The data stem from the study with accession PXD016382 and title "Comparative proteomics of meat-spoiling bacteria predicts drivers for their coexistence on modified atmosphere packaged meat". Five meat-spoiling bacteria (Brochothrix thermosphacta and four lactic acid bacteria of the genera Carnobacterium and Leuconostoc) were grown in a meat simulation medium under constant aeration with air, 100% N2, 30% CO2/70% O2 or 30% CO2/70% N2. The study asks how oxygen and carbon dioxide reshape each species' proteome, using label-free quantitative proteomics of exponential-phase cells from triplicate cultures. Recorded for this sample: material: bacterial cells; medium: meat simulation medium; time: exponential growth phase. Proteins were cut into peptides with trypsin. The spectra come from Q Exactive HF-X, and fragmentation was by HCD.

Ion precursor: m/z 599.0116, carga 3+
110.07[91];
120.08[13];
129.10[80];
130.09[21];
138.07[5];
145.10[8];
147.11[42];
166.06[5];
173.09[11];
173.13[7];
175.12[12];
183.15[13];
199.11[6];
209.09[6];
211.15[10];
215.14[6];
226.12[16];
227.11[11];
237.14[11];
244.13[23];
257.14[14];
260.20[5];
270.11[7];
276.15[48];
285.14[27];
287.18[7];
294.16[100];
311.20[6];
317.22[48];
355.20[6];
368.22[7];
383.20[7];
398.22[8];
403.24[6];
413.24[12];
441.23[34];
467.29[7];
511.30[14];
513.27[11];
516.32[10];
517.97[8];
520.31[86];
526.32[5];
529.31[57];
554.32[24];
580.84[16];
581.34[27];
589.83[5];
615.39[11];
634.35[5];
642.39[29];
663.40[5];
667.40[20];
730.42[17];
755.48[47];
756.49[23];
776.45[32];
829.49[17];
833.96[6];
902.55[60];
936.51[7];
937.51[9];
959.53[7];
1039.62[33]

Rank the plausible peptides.
1. KDPETGKPIVDVILDR (confident)

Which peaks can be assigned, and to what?
y1	175.12
b2-H2O	226.12
b2-NH3	227.11
b2	244.13
TGK internal	287.18
y3	403.24
PETGK internal	513.27
y4	516.32
y14³⁺	517.97
y5	615.39
y12²⁺	663.40
y6	730.42
y14²⁺	776.45
y7	829.49
y15²⁺	833.96
y9	1039.62